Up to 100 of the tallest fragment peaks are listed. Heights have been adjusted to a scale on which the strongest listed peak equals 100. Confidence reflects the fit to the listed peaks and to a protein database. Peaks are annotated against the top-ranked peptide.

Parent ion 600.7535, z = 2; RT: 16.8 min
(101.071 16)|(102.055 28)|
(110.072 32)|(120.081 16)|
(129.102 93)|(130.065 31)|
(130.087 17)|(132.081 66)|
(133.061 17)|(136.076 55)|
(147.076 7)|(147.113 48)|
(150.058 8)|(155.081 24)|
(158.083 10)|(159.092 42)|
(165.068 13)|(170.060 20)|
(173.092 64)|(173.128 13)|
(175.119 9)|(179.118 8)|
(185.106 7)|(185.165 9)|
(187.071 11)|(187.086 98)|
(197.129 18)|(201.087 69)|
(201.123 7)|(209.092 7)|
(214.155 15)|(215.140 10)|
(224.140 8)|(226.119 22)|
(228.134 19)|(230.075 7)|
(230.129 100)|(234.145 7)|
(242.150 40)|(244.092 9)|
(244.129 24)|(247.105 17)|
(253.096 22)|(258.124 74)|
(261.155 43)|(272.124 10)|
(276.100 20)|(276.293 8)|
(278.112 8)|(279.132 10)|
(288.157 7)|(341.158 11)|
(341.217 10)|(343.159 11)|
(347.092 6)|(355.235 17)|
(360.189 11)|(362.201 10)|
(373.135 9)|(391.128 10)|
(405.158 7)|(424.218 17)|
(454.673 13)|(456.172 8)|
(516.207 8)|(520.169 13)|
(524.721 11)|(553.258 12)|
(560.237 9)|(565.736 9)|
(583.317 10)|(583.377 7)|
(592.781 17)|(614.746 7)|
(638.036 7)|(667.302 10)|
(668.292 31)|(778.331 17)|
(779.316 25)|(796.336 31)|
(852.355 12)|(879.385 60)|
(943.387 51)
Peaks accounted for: {"147.113": "y1 +K", "261.155": "y2 +N", "424.218": "y3 +Y", "553.258": "y4 +E", "668.292": "y5 +D", "796.336": "y6 +Q", "943.387": "y7 +M[Oxidation]", "258.124": "b2 +AW", "405.158": "b3 +M[Oxidation]", "129.102": "y1-H2O", "130.087": "y1-NH3", "244.129": "y2-NH3", "778.331": "y6-H2O", "779.316": "y6-NH3", "879.385": "y7-CH4SO", "341.158": "b3-CH4SO", "230.129": "a2", "373.135": "QDE internal", "391.128": "M[Oxidation]QD internal", "520.169": "M[Oxidation]QDE internal", "101.071": "immonium Q", "102.055": "immonium E", "136.076": "immonium Y", "159.092": "immonium W"}
Best hit: AWM[Oxidation]QDEYNK (firm, 99%)
PTMs: oxidation on M3 | Molecular formula: C52H73N13O18S | Calculated monoisotopic mass: 1199.4917 Da | Intensity explained: 46% | Bond coverage: 7 of 8 | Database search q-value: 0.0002 | Peptide ends: one end was not made by the enzyme | Order taken from the database: A1-W2

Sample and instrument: Proteins were cut into peptides with trypsin. Spectra were acquired by HCD fragmentation; the instrument was Q Exactive HF.